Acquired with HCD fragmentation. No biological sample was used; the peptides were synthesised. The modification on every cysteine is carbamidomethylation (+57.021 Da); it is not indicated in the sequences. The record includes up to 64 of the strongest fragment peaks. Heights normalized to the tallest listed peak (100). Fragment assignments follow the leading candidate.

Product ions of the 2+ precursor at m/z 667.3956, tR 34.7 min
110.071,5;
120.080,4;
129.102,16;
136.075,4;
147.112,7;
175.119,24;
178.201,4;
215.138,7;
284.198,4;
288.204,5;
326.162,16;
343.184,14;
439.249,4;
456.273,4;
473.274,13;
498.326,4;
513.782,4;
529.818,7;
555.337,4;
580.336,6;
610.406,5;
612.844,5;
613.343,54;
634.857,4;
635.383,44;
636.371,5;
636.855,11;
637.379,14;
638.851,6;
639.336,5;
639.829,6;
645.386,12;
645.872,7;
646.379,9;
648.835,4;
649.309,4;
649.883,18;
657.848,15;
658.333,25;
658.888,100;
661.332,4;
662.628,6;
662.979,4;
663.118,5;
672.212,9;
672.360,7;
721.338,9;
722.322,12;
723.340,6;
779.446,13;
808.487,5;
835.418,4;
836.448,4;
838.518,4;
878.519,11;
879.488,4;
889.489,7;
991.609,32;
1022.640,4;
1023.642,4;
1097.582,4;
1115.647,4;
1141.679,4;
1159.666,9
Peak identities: y1 175.119, y7 779.446, y8 878.519, y9 991.609, b2 343.184, b3 456.273, b4 555.337, b7 808.487, b8++ 473.274, b9++ 529.818, b10 1159.666, b10++ 580.336, b2-NH3 326.162, b3-NH3 439.249, b10-H2O 1141.679, precursor-NH3++ 658.888, immonium H 110.071
Putative peptide: WRLVGPVHLTR - 99%
Chemical formula: C62H100N20O13; Monoisotopic mass: 1332.7779 Da; Order taken from the database: W1-R2, G5-V7